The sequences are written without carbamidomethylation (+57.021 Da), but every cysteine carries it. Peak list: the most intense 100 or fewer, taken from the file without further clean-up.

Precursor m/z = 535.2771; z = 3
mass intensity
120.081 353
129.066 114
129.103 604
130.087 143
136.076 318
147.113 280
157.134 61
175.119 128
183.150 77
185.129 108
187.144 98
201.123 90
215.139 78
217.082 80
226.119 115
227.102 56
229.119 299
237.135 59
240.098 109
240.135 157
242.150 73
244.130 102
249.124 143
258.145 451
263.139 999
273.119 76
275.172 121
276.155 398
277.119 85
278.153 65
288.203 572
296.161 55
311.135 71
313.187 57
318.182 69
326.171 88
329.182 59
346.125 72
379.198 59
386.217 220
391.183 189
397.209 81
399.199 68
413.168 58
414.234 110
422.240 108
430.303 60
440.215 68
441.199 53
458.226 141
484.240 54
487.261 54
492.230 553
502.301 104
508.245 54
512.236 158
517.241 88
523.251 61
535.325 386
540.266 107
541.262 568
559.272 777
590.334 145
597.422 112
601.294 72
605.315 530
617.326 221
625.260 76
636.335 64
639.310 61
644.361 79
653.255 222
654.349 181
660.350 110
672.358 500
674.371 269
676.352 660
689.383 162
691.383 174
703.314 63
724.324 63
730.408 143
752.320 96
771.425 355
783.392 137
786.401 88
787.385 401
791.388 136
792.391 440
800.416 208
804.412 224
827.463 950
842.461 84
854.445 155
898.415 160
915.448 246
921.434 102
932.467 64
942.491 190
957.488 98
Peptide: KEAETLQQALTDEK
ID confidence: 0.99
Modified residues: none
Molecular formula: C67H114N18O27
Theoretical neutral mass: 1602.8101 Da
Matched intensity: 42%
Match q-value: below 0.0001
Source protein: DUF342 domain-containing protein (FUT82_06145, A0A0B7GQR1)
Measured neutral mass: 1602.809 Da
Order not fixed by the main ion series: K1-E2
Peak identities:
y1-H2O+: 129.10
y1-NH3+: 130.09
y1+: 147.11
b2-H2O+: 240.14
b2+: 258.15
y2+: 276.16
internal QAL: 313.19
b3+: 329.18
internal TDE: 346.13
y3+: 391.18
internal QALT: 414.23
b4-H2O+: 440.22
b4-NH3+: 441.20
b4+: 458.23
y4+: 492.23
b5-H2O+: 541.26
b5+: 559.27
y5+: 605.32
a6+: 644.36
b6-H2O+: 654.35
b6+: 672.36
y6+: 676.35
b7-NH3+: 783.39
y7-H2O+: 786.40
y7-NH3+: 787.39
b7+: 800.42
y7+: 804.41
y8-NH3+: 915.45
y8+: 932.47
Likely also present: LDAPDEAVIK (2+), giving b2+ 229.12, b4+ 397.21, y4+ 430.30, b5+ 512.24, y6+ 674.37, y7+ 771.43, y8+ 842.46, y9+ 957.49

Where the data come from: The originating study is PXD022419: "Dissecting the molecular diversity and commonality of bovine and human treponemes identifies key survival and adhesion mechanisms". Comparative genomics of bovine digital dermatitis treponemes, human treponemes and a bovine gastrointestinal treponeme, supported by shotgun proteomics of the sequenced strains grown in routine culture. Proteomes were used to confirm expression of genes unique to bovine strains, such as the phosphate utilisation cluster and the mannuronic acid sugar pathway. Experimental condition: organism: Treponema phagedenis; material: cell pellet. The peptides result from digestion with trypsin. Acquisition was done on Q Exactive.